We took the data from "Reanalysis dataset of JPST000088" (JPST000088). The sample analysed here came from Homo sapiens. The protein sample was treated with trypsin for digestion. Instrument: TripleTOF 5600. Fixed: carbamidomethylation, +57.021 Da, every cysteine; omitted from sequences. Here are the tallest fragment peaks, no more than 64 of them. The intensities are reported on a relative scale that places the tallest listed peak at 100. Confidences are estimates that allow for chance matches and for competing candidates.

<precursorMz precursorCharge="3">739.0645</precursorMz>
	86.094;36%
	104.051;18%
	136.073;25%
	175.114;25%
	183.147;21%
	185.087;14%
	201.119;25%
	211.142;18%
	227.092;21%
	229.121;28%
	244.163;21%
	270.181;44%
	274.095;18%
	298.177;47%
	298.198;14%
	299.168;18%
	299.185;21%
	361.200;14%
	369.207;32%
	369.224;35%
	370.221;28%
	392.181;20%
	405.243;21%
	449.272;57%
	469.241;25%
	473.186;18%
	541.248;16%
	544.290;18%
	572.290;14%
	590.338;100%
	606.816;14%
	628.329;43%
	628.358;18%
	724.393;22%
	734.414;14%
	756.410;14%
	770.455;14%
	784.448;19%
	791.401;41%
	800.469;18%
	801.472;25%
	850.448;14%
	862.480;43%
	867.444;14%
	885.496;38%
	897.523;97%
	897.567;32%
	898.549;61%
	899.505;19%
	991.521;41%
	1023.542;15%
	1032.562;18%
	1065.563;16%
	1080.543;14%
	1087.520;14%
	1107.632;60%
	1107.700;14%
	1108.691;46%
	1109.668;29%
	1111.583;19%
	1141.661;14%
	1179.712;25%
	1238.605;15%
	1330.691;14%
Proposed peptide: LGCQIVLTPELEGAEFTLPK
Probability correct: 90%
Calculated monoisotopic mass: 2214.1606 Da
Precursor error: +5.0 ppm
Share of listed intensity explained: 16%
Source protein: Ferredoxin-2, mitochondrial (FDX2, Q6P4F2)
Species: Homo sapiens
Measured neutral mass: 2214.172 Da
Residues the ladder does not order: L1-I5, V6-L7, P9-E10, G13-A14, E15-L18, P19-K20
Marked peaks:
	86.094;36% L/I immonium
	104.051;18% n/a
	136.073;25% n/a
	175.114;25% n/a
	183.147;21% n/a
	185.087;14% n/a
	201.119;25% n/a
	211.142;18% n/a
	227.092;21% n/a
	229.121;28% n/a
	244.163;21% y2
	270.181;44% n/a
	274.095;18% n/a
	298.177;47% n/a
	298.198;14% n/a
	299.168;18% n/a
	299.185;21% n/a
	361.200;14% n/a
	369.207;32% n/a
	369.224;35% n/a
	370.221;28% n/a
	392.181;20% n/a
	405.243;21% n/a
	449.272;57% n/a
	469.241;25% n/a
	473.186;18% n/a
	541.248;16% n/a
	544.290;18% y10-NH3^2
	572.290;14% b5
	590.338;100% n/a
	606.816;14% n/a
	628.329;43% n/a
	628.358;18% n/a
	724.393;22% n/a
	734.414;14% y6
	756.410;14% n/a
	770.455;14% n/a
	784.448;19% b7
	791.401;41% n/a
	800.469;18% n/a
	801.472;25% n/a
	850.448;14% n/a
	862.480;43% y8
	867.444;14% n/a
	885.496;38% b8
	897.523;97% n/a
	897.567;32% n/a
	898.549;61% n/a
	899.505;19% n/a
	991.521;41% y9
	1023.542;15% n/a
	1032.562;18% n/a
	1065.563;16% n/a
	1080.543;14% n/a
	1087.520;14% n/a
	1107.632;60% n/a
	1107.700;14% n/a
	1108.691;46% n/a
	1109.668;29% n/a
	1111.583;19% b10
	1141.661;14% n/a
	1179.712;25% n/a
	1238.605;15% n/a
	1330.691;14% y12